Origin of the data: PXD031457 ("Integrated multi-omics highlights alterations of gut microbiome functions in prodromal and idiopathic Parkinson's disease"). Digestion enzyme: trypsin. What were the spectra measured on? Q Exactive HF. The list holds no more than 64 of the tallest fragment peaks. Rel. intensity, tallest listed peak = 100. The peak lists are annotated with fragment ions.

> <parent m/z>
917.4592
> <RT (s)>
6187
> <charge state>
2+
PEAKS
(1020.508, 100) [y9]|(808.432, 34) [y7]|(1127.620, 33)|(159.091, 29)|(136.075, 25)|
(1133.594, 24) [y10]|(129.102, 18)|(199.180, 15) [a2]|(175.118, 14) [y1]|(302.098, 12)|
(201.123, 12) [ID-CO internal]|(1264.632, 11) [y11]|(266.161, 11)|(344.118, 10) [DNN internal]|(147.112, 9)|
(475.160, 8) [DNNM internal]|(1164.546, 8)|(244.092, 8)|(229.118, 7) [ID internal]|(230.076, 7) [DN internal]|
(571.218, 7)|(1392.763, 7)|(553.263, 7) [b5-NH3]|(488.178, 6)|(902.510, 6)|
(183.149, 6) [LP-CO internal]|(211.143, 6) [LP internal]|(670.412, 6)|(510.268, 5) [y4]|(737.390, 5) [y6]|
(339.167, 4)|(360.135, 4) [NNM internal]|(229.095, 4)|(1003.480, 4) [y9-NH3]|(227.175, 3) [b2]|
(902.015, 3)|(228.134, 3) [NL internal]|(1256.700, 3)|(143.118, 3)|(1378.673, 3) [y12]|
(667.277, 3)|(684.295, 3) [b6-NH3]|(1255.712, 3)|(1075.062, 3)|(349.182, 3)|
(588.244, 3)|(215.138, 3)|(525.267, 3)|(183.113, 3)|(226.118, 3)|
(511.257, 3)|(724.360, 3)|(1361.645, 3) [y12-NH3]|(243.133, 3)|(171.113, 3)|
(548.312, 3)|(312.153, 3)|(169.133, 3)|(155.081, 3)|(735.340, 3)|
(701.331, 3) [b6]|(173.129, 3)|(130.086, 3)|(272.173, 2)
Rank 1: LIDNNMLPDANLFTSR
Confidence: 50%
Close rivals: LIDNNMLPDANIFTSR (prob. 50%)
The I/L forms fit the peaks equally well.